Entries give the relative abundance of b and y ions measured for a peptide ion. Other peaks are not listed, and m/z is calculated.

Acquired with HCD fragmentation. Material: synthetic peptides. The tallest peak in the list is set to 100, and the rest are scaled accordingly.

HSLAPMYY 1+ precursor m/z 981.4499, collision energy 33
```text
225.10 (65%) [b2],
338.18 (49%) [b3],
345.14 (30%) [y2],
409.22 (100%) [b4],
476.18 (4%) [y3],
506.27 (6%) [b5],
573.24 (39%) [y4],
637.31 (13%) [b6],
644.27 (11%) [y5],
800.38 (11%) [b7]
```

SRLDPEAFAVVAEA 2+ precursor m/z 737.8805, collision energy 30
```text
219.10 (13%) [y2],
290.13 (16%) [y3],
389.20 (7%) [y4],
458.73 (5%) [b8^2],
472.25 (1%) [b4],
488.27 (2%) [y5],
494.25 (100%) [b9^2],
543.78 (74%) [b10^2],
593.32 (23%) [b11^2],
628.84 (5%) [b12^2],
693.36 (4%) [b13^2],
769.38 (11%) [b7],
916.45 (2%) [b8],
987.49 (73%) [b9],
1086.56 (70%) [b10],
1185.63 (35%) [b11],
1256.66 (23%) [b12]
```

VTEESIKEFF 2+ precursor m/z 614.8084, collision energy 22
```text
166.09 (100%) [y1],
201.12 (54%) [b2],
313.15 (21%) [y2],
330.17 (4%) [b3],
442.20 (2%) [y3],
458.73 (5%) [b8^2],
459.21 (8%) [b4],
514.75 (9%) [y8^2],
546.24 (4%) [b5],
565.27 (16%) [y9^2],
570.29 (17%) [y4],
659.32 (4%) [b6],
683.38 (9%) [y5],
770.41 (22%) [y6],
899.45 (21%) [y7],
916.46 (22%) [b8],
1028.49 (43%) [y8],
1063.53 (33%) [b9],
1129.54 (12%) [y9]
```

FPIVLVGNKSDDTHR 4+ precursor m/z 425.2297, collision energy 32
```text
156.59 (18%) [y2^2],
175.12 (60%) [y1],
207.12 (56%) [y3^2],
245.13 (25%) [b2],
264.63 (5%) [y4^2],
312.18 (31%) [y2],
322.14 (4%) [y5^2],
324.82 (1%) [y8^3],
343.83 (3%) [y9^3],
358.21 (22%) [b3],
365.66 (11%) [y6^2],
376.85 (4%) [y10^3],
413.23 (58%) [y3],
414.55 (1%) [y11^3],
429.71 (31%) [y7^2],
457.28 (31%) [b4],
486.73 (21%) [y8^2],
515.24 (100%) [y9^2],
517.61 (2%) [y14^3],
528.25 (32%) [y4],
564.77 (92%) [y10^2],
570.36 (9%) [b5],
621.32 (66%) [y11^2],
643.28 (35%) [y5],
669.43 (1%) [b6],
670.85 (34%) [y12^2],
727.39 (6%) [y13^2],
730.31 (100%) [y6],
762.40 (1%) [b14^2],
858.41 (16%) [y7],
972.45 (5%) [y8],
1029.47 (23%) [y9],
1128.54 (7%) [y10],
1241.62 (1%) [y11]
```

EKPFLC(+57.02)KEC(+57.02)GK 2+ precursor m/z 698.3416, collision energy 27
```text
204.13 (2%) [y2],
258.14 (2%) [b2],
364.16 (5%) [y3],
493.21 (3%) [y4],
502.27 (2%) [b4],
569.77 (100%) [y9^2],
615.35 (2%) [b5],
621.30 (3%) [y5],
625.29 (5%) [b10^2],
633.82 (10%) [y10^2],
775.38 (2%) [b6],
781.33 (10%) [y6],
894.42 (9%) [y7],
1032.52 (1%) [b8],
1041.49 (4%) [y8],
1138.54 (43%) [y9],
1192.55 (2%) [b9],
1249.57 (3%) [b10]
```

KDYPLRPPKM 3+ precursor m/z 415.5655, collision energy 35
```text
150.06 (100%) [y1],
236.63 (1%) [y4^2],
244.13 (16%) [b2],
278.15 (9%) [y2],
371.23 (2%) [y6^2],
375.21 (7%) [y3],
387.22 (15%) [b6^2],
407.19 (18%) [b3],
419.75 (85%) [y7^2],
435.75 (18%) [b7^2],
472.26 (29%) [y4],
484.27 (6%) [b8^2],
501.28 (9%) [y8^2],
548.32 (4%) [b9^2],
558.80 (4%) [y9^2],
617.33 (4%) [b5],
628.36 (18%) [y5],
741.44 (30%) [y6],
773.43 (4%) [b6],
838.50 (76%) [y7],
967.54 (20%) [b8]
```